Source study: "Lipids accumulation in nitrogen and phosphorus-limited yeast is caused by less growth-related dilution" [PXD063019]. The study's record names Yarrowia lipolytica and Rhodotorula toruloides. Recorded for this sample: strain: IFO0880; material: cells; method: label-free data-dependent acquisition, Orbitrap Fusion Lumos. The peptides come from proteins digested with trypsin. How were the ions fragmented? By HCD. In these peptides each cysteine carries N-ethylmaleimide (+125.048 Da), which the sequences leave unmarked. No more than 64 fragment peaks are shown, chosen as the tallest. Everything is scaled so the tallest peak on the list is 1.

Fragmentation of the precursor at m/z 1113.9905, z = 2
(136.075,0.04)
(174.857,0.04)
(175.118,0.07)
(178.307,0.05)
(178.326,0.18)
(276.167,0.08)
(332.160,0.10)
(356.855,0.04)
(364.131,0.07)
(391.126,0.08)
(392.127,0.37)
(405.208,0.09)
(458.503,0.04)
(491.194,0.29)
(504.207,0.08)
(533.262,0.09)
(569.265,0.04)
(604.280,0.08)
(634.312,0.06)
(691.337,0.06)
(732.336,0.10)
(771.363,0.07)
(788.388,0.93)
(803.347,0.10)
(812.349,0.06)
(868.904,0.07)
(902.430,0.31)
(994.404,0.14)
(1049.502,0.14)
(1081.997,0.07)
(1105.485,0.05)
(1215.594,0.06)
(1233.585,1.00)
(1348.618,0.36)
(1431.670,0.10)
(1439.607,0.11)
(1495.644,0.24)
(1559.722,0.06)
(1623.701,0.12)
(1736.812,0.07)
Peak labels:
m/z 175.12: y(1)+ +R
m/z 276.17: y(2)+ +T
m/z 405.21: y(3)+ +E
m/z 533.26: y(4)+ +Q
m/z 634.31: y(5)+ +T
m/z 691.34: y(6)+ +G
m/z 788.39: y(7)+ +P
m/z 902.43: y(8)+ +N
m/z 1049.50: y(9)+ +F
m/z 1233.59: y(11)+ +PS
m/z 1348.62: y(12)+ +D
m/z 1495.64: y(13)+ +M[+15.9949]
m/z 1623.70: y(14)+ +Q
m/z 812.35: y(14)++
m/z 1736.81: y(15)+ +L
m/z 868.90: y(15)++
m/z 392.13: b(2)+ +YC
m/z 491.19: b(3)+ +V
m/z 604.28: b(4)+ +L
m/z 732.34: b(5)+ +Q
m/z 994.40: b(7)+ +M[+15.9949]D
m/z 1439.61: b(11)+
m/z 771.36: y(7)-NH3+
m/z 1215.59: y(11)-H2O+
m/z 803.35: y(14)-H2O++
m/z 364.13: a(2)+
m/z 1082.00: parent-CH4SO++
m/z 1105.49: parent-NH3++
m/z 332.16: internal PSF
m/z 391.13: internal QM[+15.9949]D
m/z 136.08: immonium Y
Possible identities:
1. YCVLQM[+15.9949]DPSFNPGTQETR (confidence 99%)
Modifications: oxidation on M6
Calculated mass: 2225.9722 Da
Precursor error: -2.6 ppm
Explained intensity: 90%
Bond coverage: 15 of 17
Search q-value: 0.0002